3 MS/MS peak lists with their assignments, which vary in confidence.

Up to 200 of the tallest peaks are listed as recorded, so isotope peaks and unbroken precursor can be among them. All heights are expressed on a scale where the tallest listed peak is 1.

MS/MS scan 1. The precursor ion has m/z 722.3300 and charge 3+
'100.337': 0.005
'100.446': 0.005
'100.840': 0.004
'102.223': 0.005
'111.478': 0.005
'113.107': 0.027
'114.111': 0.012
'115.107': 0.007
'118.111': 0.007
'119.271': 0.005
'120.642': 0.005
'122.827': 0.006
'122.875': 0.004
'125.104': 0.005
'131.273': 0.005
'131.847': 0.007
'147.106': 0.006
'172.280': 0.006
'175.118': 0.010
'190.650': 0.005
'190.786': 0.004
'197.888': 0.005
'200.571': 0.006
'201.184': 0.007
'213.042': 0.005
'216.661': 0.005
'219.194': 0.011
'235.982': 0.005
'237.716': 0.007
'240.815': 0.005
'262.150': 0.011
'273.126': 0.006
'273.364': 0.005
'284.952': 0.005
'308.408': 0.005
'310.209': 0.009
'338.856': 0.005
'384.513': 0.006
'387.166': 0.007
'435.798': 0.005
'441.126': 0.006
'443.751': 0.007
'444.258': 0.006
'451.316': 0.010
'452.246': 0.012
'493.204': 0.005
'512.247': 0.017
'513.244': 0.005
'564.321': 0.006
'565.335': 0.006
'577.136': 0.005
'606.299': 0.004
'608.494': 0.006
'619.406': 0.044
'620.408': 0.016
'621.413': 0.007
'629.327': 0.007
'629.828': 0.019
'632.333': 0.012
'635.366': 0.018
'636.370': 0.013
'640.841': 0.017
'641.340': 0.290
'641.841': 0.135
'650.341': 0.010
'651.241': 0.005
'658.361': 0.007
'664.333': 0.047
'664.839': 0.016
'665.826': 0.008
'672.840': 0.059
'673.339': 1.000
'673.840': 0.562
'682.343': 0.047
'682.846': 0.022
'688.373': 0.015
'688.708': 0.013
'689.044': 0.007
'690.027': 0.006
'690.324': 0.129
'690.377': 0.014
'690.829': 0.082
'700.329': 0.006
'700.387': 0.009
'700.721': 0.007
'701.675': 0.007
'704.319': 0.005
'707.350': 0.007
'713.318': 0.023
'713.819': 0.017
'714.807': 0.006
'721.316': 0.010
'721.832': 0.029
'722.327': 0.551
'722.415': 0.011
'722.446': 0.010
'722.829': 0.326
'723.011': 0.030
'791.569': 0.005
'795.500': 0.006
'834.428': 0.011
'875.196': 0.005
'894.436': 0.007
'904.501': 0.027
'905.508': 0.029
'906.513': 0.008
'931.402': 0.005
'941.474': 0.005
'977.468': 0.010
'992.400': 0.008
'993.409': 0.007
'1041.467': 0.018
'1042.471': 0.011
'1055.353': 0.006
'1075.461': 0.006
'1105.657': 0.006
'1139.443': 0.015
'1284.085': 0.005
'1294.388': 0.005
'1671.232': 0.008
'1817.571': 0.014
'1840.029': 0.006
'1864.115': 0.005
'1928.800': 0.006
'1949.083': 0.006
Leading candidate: unidentified
Neutral mass: 2163.968 Da

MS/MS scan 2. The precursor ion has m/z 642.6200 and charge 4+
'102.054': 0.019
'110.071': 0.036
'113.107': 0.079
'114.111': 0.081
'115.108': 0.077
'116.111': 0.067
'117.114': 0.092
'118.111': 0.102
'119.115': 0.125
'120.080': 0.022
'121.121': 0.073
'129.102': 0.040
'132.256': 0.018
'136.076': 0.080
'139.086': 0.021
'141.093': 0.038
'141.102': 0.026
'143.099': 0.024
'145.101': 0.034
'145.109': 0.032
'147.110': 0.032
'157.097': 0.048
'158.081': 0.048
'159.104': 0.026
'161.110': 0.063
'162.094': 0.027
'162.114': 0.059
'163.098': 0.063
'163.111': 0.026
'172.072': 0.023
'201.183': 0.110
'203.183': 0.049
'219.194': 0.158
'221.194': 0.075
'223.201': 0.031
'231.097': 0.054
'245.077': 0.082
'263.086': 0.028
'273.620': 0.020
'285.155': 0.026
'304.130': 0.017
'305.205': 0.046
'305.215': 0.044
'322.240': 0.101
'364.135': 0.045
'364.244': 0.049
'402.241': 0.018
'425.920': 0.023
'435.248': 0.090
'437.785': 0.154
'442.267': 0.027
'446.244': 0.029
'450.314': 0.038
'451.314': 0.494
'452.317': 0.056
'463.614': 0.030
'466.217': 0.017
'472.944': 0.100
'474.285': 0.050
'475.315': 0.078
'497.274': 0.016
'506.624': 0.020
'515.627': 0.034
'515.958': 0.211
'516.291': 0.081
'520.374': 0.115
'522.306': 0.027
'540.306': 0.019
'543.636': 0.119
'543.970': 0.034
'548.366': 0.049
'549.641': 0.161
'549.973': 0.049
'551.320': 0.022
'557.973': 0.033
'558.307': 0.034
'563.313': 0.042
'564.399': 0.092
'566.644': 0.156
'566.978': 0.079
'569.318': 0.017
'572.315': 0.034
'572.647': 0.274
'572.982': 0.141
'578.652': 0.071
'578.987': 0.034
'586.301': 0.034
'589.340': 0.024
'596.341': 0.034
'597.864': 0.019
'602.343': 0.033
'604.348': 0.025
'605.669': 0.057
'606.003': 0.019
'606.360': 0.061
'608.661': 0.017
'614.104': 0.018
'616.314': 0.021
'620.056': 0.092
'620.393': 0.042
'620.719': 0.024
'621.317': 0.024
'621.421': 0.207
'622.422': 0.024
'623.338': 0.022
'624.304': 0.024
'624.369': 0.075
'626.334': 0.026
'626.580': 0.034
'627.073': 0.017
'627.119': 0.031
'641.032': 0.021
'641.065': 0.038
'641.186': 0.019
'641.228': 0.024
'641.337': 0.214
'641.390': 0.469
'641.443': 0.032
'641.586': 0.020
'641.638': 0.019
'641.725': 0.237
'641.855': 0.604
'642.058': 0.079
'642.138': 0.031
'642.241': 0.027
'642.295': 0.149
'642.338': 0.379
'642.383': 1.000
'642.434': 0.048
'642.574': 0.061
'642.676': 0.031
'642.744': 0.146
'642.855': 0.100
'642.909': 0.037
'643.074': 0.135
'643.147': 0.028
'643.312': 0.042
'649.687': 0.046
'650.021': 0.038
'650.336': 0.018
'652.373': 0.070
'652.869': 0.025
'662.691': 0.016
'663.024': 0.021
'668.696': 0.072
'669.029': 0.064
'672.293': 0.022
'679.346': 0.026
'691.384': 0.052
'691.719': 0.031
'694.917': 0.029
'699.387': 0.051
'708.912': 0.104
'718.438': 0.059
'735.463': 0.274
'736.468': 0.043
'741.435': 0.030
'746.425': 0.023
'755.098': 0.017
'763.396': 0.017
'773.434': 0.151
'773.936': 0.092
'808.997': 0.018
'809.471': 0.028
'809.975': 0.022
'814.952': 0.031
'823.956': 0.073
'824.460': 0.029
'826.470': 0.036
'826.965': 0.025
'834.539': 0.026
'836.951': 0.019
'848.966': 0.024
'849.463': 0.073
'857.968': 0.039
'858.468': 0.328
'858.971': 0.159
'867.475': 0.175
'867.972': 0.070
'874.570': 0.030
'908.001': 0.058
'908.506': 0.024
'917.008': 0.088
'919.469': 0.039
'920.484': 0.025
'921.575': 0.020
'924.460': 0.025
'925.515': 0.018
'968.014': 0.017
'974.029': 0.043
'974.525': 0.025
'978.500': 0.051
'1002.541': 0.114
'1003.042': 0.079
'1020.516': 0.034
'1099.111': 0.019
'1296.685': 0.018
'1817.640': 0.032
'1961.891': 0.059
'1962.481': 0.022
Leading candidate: (+304.21)-HK(+304.21)PM(+15.99)GQLETSVNGLK(+304.21)
P(correct): 85%
Could also be: (+304.21)-HK(+304.21)P(+15.99)MGQLETSVNGLK(+304.21) (prob. 15%)
Modified residues: an iTRAQ 8-plex tag on the N-terminus, an iTRAQ 8-plex tag on K2, oxidation on M4 and an iTRAQ 8-plex tag on K15; Neutral mass: 2566.451 Da
Annotation under the best match:
102.054  Imm-E
110.071  Imm-H
113.107  reporter
114.111  reporter
115.108  reporter
116.111  reporter
117.114  reporter
118.111  reporter
119.115  reporter
121.121  reporter
172.072  int. NG
231.097  int. ET
285.155  int. NGL
305.215  tag ion
435.248  b6+++
437.785  b2++
442.267  b1+
451.314  y1+
452.317  y1+ 13C
472.944  b7+++
515.958  b8+++
516.291  b8+++ 13C
549.641  b9+++
549.973  b9+++ 13C
551.320  b4-NH3++
564.399  y2+
578.652  b10+++
578.987  b10+++ 13C
621.421  y3+
622.422  y3+ 13C
649.687  b12+++
650.021  b12+++ 13C
652.373  b6++
652.869  b6++ 13C
668.696  b13+++
669.029  b13+++ 13C
672.293  int. PM(+15.99)GQLE
708.912  b7++
718.438  y4-NH3+
735.463  y4+
736.468  y4+ 13C
773.434  b8++
773.936  b8++ 13C
814.952  b9-H2O++
823.956  b9++
824.460  b9++ 13C
834.539  y5+
858.468  b10-H2O++
858.971  b10-H2O++ 13C
867.475  b10++
867.972  b10++ 13C
874.570  b2+
908.001  b11-H2O++
908.506  b11-H2O++ 13C
917.008  b11++
974.029  b12++
974.525  b12++ 13C
1002.541  b13++
1003.042  b13++ 13C

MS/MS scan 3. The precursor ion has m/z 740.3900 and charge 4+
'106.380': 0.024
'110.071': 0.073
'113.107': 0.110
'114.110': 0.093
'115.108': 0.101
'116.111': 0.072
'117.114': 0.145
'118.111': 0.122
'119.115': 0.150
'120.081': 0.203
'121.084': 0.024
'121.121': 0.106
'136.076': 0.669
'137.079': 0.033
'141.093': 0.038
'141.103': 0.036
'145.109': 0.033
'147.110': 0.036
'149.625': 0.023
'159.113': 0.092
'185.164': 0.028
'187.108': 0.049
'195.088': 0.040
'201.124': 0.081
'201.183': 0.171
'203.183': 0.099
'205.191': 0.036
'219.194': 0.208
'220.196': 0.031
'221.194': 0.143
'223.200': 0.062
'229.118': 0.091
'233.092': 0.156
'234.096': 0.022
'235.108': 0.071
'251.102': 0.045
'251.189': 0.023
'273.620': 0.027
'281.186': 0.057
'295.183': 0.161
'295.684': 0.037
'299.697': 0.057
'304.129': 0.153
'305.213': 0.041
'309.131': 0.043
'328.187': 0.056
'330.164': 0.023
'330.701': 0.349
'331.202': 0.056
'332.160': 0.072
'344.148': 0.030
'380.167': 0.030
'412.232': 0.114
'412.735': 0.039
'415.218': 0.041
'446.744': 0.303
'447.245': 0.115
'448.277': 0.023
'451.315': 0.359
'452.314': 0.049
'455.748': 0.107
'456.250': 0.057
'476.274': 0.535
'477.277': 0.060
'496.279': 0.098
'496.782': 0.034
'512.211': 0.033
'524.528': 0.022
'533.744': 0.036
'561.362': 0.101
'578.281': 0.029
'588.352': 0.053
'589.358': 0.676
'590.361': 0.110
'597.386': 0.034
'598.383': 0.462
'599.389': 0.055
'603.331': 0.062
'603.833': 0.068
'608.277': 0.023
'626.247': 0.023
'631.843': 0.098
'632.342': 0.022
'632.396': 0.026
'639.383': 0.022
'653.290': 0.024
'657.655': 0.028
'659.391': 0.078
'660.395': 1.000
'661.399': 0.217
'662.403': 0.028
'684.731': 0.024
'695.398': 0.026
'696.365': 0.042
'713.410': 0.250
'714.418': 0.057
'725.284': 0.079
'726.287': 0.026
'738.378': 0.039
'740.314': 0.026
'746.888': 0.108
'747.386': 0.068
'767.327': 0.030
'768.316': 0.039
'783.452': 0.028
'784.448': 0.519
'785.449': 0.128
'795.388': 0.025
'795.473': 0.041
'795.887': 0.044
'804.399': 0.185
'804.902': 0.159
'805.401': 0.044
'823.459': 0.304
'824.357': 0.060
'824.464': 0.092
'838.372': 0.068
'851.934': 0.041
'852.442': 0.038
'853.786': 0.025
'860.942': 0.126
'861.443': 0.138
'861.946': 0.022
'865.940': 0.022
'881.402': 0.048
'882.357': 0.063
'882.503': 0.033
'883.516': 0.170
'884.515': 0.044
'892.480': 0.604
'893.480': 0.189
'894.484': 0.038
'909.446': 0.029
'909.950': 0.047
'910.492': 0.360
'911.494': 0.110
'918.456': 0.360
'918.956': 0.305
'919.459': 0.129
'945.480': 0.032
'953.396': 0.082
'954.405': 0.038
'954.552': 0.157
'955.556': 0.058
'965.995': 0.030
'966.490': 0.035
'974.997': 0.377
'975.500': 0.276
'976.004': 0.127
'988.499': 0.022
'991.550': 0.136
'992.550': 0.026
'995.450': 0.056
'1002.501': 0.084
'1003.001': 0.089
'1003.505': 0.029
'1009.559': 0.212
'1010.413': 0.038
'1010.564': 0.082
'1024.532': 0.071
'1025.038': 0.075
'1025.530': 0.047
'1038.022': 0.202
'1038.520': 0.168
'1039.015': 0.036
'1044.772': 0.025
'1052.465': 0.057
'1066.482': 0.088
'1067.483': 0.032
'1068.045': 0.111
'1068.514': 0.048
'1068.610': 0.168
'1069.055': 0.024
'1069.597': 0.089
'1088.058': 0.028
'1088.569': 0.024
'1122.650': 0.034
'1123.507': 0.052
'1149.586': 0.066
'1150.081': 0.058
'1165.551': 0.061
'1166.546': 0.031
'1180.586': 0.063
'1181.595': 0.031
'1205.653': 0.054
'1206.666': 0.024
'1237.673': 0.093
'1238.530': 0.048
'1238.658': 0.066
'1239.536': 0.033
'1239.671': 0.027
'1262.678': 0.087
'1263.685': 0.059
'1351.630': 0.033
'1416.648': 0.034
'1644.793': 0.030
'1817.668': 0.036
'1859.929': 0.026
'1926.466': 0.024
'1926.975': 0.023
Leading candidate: (+304.21)-GNIAYSVLDIDTEGHNAVADFK(+304.21) picked at isotope +1
P(correct): 99%
Modified residues: an iTRAQ 8-plex tag on the N-terminus and an iTRAQ 8-plex tag on K22; Neutral mass: 2957.531 Da (M+1 peak)
Annotation:
110.071  Imm-H
113.107  reporter
114.110  reporter
115.108  reporter
116.111  reporter
117.114  reporter
118.111  reporter
119.115  reporter
121.121  reporter
136.076  Imm-Y
137.079  Imm-Y 13C
159.113  int. SV-CO
187.108  int. SV
195.088  int. GH
201.124  int. LD-CO
229.118  int. LD
233.092  int. YS-H2O
234.096  int. YS-H2O 13C
235.108  int. AY
251.102  int. YS
299.697  y2++
305.213  tag ion
309.131  int. GHN
328.187  int. VLD
330.164  int. IDT
344.148  int. DID
380.167  int. GHNA
415.218  int. SVLD
448.277  a2+
451.315  y1+
452.314  y1+ 13C
476.274  b2+
477.277  b2+ 13C
561.362  a3+
589.358  b3+
590.361  b3+ 13C
598.383  y2+
599.389  y2+ 13C
603.331  y8++
603.833  y8++ 13C
631.843  y9++
632.342  y9++ 13C
632.396  a4+
660.395  b4+
661.399  b4+ 13C
662.403  b4+ 13C2
695.398  y3-H2O+
696.365  y10++
713.410  y3+
714.418  y3+ 13C
738.378  y11-NH3++
746.888  y11++
747.386  y11++ 13C
784.448  y4+
785.449  y4+ 13C
795.388  y12-H2O++
795.473  a5+
795.887  y12-NH3++
804.399  y12++
804.902  y12++ 13C
805.401  y12++ 13C2
823.459  b5+
824.464  b5+ 13C
851.934  y13-H2O++
852.442  y13-H2O++ 13C
860.942  y13++
861.443  y13++ 13C
861.946  y13++ 13C2
882.503  a6+
883.516  y5+
884.515  y5+ 13C
892.480  b6-H2O+
893.480  b6-H2O+ 13C
894.484  b6-H2O+ 13C2
909.446  y14-H2O++
909.950  y14-NH3++
910.492  b6+
911.494  b6+ 13C
918.456  y14++
918.956  y14++ 13C
919.459  y14++ 13C2
945.480  b15++
954.552  y6+
955.556  y6+ 13C
965.995  y15-H2O++
966.490  y15-H2O++ 13C
974.997  y15++
975.500  y15++ 13C
976.004  y15++ 13C2
991.550  b7-H2O+
992.550  b7-H2O+ 13C
1002.501  b16++
1003.001  b16++ 13C
1003.505  b16++ 13C2
1009.559  b7+
1010.564  b7+ 13C
1024.532  y16++
1025.038  y16++ 13C
1025.530  y16++ 13C2
1038.022  b17++
1038.520  b17++ 13C
1039.015  b17++ 13C2
1068.045  y17++
1122.650  b8+
1149.586  y18++
1150.081  y18++ 13C
1180.586  b20++
1205.653  y8+
1206.666  y8+ 13C
1237.673  b9+
1238.658  b9+ 13C
1239.671  b9+ 13C2
1262.678  y9+
1263.685  y9+ 13C

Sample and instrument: The sample was taken from Phaeodactylum tricornutum. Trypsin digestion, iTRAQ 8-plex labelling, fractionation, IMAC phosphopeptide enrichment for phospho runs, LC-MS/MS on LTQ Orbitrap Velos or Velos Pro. The instrument used was LTQ Orbitrap Velos.